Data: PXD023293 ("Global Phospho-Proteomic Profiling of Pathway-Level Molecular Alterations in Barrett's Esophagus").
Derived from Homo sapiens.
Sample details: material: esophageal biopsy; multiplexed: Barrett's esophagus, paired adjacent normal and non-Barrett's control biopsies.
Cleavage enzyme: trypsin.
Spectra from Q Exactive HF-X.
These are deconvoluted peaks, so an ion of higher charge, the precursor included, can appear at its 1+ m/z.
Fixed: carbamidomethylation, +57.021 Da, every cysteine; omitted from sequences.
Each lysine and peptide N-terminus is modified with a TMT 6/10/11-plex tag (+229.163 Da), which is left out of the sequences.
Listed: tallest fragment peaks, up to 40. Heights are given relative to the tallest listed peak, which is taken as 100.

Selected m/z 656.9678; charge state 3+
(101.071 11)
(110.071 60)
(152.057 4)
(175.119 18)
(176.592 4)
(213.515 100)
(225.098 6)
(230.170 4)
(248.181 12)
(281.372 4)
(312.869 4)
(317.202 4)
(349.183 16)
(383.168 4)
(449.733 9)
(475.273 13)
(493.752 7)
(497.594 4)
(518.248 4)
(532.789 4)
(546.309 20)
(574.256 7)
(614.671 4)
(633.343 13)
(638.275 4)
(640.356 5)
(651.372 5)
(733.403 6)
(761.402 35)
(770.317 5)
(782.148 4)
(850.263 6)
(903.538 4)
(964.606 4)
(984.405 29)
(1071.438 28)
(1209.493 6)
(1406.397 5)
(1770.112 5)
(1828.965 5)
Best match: SSAASQHSSQMSSDSSR
ID confidence: almost certain, 99%
Lower-ranked matches: none in contention
Modifications: only the fixed ones
Explained intensity: 56%
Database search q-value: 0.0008
From protein: Histone-lysine N-methyltransferase 2A (KMT2A, Q03164)
Protein's organism: Homo sapiens
Neutral mass: 1967.882 Da
Explained peaks: 101.071 = imm. Q | 110.071 = imm. H | 175.119 = y1 | 225.098 = internal HS | 230.170 = cleaved tag | 317.202 = b1 | 349.183 = y3 | 449.733 = b7++ | 475.273 = b3 | 546.309 = b4 | 633.343 = b5 | 638.275 = y6 | 733.403 = a6 | 761.402 = b6 | 984.405 = y9 | 1071.438 = y10